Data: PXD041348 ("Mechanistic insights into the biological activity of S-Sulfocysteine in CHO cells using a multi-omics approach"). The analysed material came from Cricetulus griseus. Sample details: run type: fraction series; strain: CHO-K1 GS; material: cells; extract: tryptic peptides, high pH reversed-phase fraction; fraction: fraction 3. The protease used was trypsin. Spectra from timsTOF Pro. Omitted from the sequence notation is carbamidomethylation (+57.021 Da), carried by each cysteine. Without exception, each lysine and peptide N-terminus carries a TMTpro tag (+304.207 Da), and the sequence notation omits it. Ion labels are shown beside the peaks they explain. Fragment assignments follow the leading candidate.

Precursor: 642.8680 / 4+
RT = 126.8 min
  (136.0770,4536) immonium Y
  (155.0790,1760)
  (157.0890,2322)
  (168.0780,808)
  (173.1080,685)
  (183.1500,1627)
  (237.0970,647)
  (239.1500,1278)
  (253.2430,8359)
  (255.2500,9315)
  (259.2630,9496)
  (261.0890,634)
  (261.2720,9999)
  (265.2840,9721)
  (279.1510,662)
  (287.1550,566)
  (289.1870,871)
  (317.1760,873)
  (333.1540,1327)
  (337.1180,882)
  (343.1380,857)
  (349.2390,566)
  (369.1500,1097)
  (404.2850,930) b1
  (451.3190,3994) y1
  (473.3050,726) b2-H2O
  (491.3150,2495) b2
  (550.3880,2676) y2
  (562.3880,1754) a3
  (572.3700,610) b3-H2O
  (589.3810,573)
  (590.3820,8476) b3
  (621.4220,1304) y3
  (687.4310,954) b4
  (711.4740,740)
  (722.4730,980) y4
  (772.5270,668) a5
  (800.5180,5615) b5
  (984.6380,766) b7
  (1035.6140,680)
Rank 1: VSVPLIAQGNSYPSETAVK
Certainty: 0.99
Precursor error: -1.1 ppm | Backbone bonds with an ion: 10 of 18 | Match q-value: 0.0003 | Measured neutral mass: 2567.443 Da